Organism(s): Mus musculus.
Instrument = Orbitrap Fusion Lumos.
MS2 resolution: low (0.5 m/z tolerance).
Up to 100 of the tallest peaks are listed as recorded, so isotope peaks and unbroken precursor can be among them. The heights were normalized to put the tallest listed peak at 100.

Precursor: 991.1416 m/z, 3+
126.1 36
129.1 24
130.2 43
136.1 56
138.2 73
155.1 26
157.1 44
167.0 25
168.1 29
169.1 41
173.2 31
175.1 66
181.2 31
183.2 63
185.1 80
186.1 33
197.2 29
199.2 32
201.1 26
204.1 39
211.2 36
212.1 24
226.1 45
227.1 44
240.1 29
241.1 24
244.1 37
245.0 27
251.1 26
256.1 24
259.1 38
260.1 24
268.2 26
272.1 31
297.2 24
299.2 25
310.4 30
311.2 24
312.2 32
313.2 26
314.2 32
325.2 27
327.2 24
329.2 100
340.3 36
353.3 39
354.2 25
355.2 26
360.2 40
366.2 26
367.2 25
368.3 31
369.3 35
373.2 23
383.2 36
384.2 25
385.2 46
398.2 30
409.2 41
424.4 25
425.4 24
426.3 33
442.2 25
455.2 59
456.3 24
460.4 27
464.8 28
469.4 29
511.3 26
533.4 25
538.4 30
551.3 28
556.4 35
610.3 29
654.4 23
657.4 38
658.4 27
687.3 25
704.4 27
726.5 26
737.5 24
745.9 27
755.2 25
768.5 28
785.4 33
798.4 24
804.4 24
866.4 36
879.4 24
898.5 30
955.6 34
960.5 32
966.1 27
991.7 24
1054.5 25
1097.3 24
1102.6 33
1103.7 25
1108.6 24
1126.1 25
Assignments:
y_1 +R 175.1
y_3 +PG 329.2
y_6 +SAS(+79.97) 654.4
y_7 +T 755.2
y_8^2+ +Q 442.2
b_2 +LA 185.1
b_3 +E 314.2
b_4 +A 385.2
b_8 737.5
y_4-H3PO4 398.2
y_5-H3PO4 469.4
y_6-H3PO4 556.4
y_7-H3PO4 657.4
y_8-H3PO4 785.4
y_9-H3PO4 898.5
y_10-H3PO4 955.6
y_11-H3PO4 1102.6
b_2-H2O 167.0
a_2 or y_1-H2O 157.1
y_11-H3PO4 13C 1103.7
Proposed peptide: LAEAPSPAPTPSPTPLEDFGLQTSAS(+79.97)PGR 0.95
Calculated mass: 2970.4012 Da; Precursor mass error: +0.6 ppm; Intensity explained: 24%; Bond coverage: 9 of 28; Protein's organism: Mus musculus; Precursor neutral mass: 2970.403 Da; Residues whose order the peaks leave open: L1-A2, P5-A8, P9-L21, S24-S26, P27-G28